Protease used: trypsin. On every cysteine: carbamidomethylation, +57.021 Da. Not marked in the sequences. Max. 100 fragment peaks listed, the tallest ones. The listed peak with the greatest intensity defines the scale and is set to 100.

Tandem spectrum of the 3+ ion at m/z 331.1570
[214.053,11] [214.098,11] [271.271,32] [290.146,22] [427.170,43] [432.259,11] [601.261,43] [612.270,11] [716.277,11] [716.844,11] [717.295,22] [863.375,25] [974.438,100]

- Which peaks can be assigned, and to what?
  290.146 = y2 +DR, 214.098 = y3^2 +H, 601.261 = y5 +SS, 716.277 = y6 +D, 863.375 = y7 +F

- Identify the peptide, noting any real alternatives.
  {"KFDSSHDR": 0.99}